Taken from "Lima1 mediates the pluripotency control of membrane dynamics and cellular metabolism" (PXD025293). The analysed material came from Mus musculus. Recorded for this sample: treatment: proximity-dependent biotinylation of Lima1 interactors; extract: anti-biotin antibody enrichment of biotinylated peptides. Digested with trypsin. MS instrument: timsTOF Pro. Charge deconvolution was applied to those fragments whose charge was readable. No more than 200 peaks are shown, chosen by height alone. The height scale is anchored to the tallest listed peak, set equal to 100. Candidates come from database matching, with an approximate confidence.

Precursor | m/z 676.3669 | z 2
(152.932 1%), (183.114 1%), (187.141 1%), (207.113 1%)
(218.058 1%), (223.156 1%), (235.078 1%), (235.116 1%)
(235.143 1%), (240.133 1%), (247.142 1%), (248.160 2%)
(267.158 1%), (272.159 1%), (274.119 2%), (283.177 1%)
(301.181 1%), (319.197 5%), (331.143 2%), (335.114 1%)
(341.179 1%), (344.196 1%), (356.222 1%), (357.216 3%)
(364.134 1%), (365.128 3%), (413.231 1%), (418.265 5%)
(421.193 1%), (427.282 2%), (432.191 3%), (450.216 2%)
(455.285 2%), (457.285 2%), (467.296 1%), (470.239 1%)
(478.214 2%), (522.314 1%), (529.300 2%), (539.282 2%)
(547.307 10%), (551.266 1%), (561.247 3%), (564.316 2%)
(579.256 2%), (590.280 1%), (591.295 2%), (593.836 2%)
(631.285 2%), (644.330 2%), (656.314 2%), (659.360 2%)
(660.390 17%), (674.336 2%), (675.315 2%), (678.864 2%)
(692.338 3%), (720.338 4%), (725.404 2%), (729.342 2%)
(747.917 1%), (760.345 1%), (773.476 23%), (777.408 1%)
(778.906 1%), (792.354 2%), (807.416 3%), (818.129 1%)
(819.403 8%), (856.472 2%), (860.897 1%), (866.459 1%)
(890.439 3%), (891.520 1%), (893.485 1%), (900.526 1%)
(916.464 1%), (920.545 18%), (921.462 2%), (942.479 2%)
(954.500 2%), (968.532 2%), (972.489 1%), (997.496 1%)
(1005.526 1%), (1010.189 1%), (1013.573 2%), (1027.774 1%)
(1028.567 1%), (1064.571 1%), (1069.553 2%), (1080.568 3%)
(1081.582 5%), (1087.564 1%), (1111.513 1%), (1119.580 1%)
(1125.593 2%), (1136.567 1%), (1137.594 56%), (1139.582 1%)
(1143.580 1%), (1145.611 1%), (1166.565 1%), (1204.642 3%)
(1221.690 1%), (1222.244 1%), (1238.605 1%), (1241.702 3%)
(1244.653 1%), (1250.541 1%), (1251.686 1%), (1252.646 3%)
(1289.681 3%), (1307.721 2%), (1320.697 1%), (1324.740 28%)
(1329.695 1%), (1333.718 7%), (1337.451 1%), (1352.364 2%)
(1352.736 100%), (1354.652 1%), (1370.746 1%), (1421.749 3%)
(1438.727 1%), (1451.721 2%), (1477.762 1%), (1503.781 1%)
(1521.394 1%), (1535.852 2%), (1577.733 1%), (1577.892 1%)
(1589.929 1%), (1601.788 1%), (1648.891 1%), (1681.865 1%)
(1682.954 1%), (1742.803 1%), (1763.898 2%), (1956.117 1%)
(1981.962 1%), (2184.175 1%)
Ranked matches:
* TIGC(+57.02)FLLEVATK (prob. 0.99)
Molecular formula: C61H102N14O18S
Calculated monoisotopic mass: 1350.7217 Da
Cleavages seen: 9 of 11
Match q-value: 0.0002
From protein: HEAT repeat-containing protein 3 (Heatr3, Q8BQM4)
Position in protein: 581-592
Protein's organism: Mus musculus
Peaks accounted for: 1137.594 y10+; 773.476 y7+; 920.545 y8+; 660.390 y6+; 547.307 y5+; 418.265 y4+; 319.197 y3+; 365.128 int GC(+57.02)F; 432.191 b4+; 561.247 b5-H2O+; 692.338 b6+; 1080.568 y9+; 529.300 y5-H2O+; 478.214 int IGC(+57.02)F; 331.143 int IGC(+57.02); 674.336 b6-H2O+; 248.160 y2+; 455.285 int LLEV; 579.256 b5+; 551.266 a5+; 1119.580 y10-H2O+; 916.464 b8-H2O+; 272.159 b3+; 187.141 a2+